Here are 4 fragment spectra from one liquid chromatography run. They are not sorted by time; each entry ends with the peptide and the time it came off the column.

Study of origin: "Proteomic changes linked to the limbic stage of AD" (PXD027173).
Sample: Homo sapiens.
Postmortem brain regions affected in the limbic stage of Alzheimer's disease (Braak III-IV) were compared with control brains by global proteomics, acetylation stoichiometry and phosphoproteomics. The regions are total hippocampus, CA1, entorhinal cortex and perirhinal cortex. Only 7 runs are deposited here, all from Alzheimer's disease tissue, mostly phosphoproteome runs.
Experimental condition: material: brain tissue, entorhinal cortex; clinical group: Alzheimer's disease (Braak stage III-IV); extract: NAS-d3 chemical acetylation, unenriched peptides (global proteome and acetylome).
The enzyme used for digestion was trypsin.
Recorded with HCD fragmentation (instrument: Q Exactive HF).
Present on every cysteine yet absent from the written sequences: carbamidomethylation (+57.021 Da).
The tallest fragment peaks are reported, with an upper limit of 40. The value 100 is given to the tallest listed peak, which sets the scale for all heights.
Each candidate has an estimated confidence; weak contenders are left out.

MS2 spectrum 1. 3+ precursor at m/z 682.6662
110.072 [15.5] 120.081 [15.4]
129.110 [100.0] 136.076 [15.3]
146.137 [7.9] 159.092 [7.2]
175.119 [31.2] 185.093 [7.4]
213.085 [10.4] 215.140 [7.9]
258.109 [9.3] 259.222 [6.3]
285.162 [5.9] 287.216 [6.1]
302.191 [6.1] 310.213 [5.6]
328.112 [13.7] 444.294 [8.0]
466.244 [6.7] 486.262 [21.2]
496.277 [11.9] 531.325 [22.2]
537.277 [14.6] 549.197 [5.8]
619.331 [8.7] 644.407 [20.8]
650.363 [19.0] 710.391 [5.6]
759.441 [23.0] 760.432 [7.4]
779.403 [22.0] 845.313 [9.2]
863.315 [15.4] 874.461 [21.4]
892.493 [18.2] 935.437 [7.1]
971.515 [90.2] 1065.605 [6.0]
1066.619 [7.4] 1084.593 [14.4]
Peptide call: SCTAEEQGVLPDDLSGVIR, 0.99
Explained peaks: [(175.119, "y1"), (185.093, "int(PD-CO)"), (213.085, "int(PD)"), (258.109, "int(EQ)"), (310.213, "int(VLP)"), (328.112, "int(PDD)"), (444.294, "y4"), (486.262, "y9^2"), (531.325, "y5"), (549.197, "b5"), (644.407, "y6"), (759.441, "y7"), (845.313, "b8-H2O"), (863.315, "b8"), (874.461, "y8"), (971.515, "y9"), (1084.593, "y10")]
Elution time: 118.6 minutes

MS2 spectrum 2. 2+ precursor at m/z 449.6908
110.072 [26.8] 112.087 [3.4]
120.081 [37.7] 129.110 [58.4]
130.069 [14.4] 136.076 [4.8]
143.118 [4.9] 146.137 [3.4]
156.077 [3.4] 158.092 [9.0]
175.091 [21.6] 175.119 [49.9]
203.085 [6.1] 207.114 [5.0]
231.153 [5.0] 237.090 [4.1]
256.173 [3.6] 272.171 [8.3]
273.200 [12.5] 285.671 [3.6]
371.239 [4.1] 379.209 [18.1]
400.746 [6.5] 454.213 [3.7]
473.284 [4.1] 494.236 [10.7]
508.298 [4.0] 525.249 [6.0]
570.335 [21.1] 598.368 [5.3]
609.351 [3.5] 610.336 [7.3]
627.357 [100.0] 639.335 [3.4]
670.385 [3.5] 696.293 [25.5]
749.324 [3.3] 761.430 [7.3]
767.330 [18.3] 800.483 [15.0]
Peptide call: MASDDFGR, 0.98
Explained peaks: [(112.087, "R-NH3 immonium"), (120.081, "F immonium"), (158.092, "y1-NH3"), (175.091, "a2"), (175.119, "y1"), (203.085, "b2"), (379.209, "y3"), (494.236, "y4"), (696.293, "y6"), (749.324, "y7-H2O"), (767.330, "y7")]
Elution time: 39.6 minutes

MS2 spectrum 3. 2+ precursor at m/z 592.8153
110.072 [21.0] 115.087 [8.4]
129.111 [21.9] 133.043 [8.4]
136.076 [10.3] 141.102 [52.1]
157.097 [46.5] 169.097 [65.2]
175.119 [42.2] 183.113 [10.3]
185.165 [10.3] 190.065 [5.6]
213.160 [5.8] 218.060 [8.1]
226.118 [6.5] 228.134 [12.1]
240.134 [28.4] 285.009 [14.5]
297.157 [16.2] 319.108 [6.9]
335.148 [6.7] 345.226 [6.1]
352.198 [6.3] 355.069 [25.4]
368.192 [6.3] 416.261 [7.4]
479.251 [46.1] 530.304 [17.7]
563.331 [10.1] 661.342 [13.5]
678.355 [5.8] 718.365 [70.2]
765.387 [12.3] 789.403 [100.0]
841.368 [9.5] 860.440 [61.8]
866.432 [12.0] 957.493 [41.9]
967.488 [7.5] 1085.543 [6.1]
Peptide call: VGAPAAGMNAAVR, 0.99
Explained peaks: [(141.102, "int(AP-CO)"), (157.097, "b2"), (169.097, "int(AP)"), (175.119, "y1"), (226.118, "int(GAP)"), (228.134, "b3"), (240.134, "int(APA)"), (297.157, "int(GAPA)"), (345.226, "y3"), (416.261, "y4"), (479.251, "y10^2"), (530.304, "y5"), (661.342, "y6"), (718.365, "y7"), (789.403, "y8"), (860.440, "y9"), (957.493, "y10"), (1085.543, "y12")]
Elution time: 55.4 minutes

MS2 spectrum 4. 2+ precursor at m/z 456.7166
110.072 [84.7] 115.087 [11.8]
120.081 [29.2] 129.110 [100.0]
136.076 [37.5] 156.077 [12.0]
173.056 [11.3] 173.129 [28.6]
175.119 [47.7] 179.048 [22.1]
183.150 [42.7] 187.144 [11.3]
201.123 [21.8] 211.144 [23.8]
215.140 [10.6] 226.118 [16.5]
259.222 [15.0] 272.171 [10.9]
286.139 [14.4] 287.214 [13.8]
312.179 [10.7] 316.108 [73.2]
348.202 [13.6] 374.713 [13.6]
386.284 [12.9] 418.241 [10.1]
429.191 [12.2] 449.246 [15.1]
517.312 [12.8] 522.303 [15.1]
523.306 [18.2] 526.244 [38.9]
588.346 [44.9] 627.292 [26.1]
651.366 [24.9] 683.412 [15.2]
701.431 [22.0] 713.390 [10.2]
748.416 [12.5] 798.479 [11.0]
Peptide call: DGLTPLHC, 0.99
Explained peaks: [(110.072, "H immonium"), (173.056, "b2"), (179.048, "y1"), (286.139, "b3"), (316.108, "y2"), (348.202, "int(PLH)"), (429.191, "y3"), (526.244, "y4"), (627.292, "y5")]
Elution time: 69.4 minutes